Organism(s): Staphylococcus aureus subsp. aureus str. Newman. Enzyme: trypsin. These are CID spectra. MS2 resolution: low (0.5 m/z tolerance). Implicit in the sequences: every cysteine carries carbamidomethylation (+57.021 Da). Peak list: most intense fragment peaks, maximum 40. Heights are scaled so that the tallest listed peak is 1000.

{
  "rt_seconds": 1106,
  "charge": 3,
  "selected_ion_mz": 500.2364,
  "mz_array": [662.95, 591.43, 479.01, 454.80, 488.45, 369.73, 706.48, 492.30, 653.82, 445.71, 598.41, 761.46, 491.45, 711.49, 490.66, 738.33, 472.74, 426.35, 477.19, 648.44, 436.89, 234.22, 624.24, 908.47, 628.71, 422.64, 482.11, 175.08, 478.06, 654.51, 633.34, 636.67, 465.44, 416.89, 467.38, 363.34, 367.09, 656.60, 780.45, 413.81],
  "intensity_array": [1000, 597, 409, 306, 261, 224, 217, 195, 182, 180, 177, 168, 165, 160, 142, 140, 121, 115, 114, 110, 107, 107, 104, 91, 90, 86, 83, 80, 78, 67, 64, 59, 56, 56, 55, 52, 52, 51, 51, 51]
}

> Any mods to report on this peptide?
Yes, as follows: oxidation on M8.

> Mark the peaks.
m/z 175.08: b2
m/z 234.22: y2
m/z 363.34: y3
m/z 369.73: y6^2
m/z 426.35: y7^2
m/z 454.80: b8^2
m/z 492.30: y4
m/z 591.43: y5
m/z 598.41: y10^2
m/z 633.34: b11^2
m/z 648.44: b6
m/z 662.95: y11^2
m/z 706.48: y12^2
m/z 738.33: y6
m/z 761.46: b7
m/z 908.47: b8

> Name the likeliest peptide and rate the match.
SSEKTDLM[Oxidation]VEESK
Confidence in the match: 99%
Alternatives: -

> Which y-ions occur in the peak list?
y2, y3, y4, y5, y6, y7, y10, y11 and y12.